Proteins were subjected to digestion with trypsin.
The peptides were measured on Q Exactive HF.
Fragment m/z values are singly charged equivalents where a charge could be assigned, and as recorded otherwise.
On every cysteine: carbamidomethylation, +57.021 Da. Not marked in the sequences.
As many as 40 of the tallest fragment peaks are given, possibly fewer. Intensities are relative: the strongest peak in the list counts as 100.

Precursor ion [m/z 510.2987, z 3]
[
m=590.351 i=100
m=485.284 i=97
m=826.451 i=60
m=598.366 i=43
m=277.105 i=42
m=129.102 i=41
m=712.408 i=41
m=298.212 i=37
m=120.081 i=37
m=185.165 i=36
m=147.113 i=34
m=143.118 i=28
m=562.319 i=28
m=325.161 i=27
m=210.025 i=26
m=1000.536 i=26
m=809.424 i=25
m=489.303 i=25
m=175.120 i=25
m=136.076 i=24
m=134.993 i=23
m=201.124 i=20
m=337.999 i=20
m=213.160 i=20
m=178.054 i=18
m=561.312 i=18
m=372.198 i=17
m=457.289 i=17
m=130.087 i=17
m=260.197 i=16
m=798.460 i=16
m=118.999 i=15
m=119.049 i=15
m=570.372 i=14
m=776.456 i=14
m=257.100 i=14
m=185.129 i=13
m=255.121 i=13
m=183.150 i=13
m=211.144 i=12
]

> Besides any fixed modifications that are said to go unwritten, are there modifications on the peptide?
No reportable modification.

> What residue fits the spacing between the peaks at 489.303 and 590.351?
A residue mass of 101.048, that of threonine (T), matches the observed gap of 101.048.

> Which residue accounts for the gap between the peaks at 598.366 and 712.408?
Gap: 114.042 | Match: asparagine (N) | Residue mass: 114.043

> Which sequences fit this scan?
RQSLINNITTQLK, confident

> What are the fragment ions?
129.102 (y1-H2O), 130.087 (y1-NH3), 147.113 (y1), 201.124 (SL internal), 260.197 (y2), 372.198 (b3), 457.289 (a4), 485.284 (b4), 489.303 (y4), 562.319 (b10-H2O²⁺), 570.372 (a5), 590.351 (y5), 598.366 (b5), 712.408 (b6), 798.460 (a7), 809.424 (b7-NH3), 826.451 (b7)

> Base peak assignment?
m/z 590.351 is identified as y5, representing the last 5 residues (TTQLK), charge 1+.